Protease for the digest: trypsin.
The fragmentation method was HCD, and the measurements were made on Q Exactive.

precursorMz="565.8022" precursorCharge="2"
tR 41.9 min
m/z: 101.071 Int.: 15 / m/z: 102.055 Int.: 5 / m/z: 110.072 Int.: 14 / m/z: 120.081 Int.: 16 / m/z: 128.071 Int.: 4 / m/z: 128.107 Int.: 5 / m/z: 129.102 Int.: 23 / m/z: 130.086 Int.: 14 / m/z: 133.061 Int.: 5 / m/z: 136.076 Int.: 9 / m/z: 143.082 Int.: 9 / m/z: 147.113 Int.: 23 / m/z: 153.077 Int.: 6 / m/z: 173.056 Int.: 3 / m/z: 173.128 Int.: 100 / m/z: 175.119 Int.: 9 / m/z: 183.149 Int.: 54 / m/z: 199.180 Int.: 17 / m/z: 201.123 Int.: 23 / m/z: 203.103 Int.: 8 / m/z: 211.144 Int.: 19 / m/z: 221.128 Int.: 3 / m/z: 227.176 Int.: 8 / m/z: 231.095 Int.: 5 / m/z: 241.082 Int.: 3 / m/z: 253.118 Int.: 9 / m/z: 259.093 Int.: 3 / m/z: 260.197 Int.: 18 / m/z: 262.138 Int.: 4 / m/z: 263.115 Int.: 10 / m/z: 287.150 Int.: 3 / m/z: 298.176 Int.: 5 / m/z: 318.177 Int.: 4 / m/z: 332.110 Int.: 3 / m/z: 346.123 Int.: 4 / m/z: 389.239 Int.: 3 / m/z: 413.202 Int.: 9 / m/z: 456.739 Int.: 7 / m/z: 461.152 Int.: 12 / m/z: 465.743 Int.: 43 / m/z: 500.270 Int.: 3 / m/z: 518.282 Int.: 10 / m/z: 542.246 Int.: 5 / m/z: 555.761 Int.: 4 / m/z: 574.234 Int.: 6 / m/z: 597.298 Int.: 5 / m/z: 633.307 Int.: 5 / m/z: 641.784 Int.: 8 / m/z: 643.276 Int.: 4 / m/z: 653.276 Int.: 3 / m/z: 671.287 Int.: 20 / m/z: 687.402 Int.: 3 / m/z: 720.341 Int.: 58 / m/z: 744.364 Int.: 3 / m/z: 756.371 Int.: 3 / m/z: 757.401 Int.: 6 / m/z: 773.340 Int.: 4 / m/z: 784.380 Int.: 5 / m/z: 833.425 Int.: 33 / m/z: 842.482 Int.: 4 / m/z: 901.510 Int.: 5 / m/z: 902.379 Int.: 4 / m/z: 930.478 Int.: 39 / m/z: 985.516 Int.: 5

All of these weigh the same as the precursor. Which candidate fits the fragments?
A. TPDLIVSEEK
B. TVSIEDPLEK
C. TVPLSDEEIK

Candidate C, TVPLSDEEIK.

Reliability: very strong
Explained peaks: 173.13 (a2), 720.34 (y6), 183.15 (int. PL-CO), 465.74 (y8^2+), 930.48 (y8), 833.43 (y7), 129.10 (y1-H2O), 147.11 (y1), 201.12 (b2), 671.29 (int. PLSDEE), 211.14 (int. PL), 260.20 (y2), 130.09 (y1-NH3), 461.15 (int. SDEE), 518.28 (y4), 413.20 (int. PLSD), 456.74 (y8-H2O^2+), 542.25 (int. PLSDE), 633.31 (y5), 298.18 (b3), 231.10 (int. EE-CO), 102.06 (imm. E), 389.24 (y3), 259.09 (int. EE), 500.27 (y4-H2O), 241.08 (int. EE-H2O), 332.11 (int. SDE)